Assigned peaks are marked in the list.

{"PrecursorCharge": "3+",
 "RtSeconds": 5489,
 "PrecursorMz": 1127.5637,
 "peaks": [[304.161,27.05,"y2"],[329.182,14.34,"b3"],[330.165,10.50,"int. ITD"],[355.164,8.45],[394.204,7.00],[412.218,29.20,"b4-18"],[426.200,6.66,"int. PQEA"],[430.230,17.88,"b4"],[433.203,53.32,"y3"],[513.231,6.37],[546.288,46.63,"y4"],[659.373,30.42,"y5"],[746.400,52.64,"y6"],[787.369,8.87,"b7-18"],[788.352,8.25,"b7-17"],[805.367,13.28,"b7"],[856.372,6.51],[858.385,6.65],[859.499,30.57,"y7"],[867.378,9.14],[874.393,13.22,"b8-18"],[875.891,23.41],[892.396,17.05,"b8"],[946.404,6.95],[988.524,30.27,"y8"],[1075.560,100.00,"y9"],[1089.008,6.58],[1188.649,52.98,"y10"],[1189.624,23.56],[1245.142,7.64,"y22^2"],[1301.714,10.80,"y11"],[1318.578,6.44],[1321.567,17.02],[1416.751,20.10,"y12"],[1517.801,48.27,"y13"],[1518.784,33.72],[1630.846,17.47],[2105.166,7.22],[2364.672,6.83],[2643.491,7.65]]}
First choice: VQTTPDYSPQEAFTNAITDLISELSLLEER
ID confidence: firm
Alternative assignments: none in contention
Monoisotopic mass: 3379.6671 Da
Error: +0.6 ppm
Matched intensity: 76%
Backbone bonds with an ion: 16 of 29
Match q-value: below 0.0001
Protein: DNA-directed RNA polymerase II subunit RPB11 (POLR2J, Q32P79)
Location: 75-104
Species: Bos taurus
Order taken from the database: V1-T3, P5-Y7, P9-I17, E29-R30

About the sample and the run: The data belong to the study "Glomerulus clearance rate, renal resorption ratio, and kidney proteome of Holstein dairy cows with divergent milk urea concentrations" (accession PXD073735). The biological material was derived from Bos taurus. Experimental condition: strain: German Holstein; material: kidney cortex and medulla; medium: total mixed ration, 15% crude protein. Digested with trypsin. Mass spectrometer: Q Exactive HF.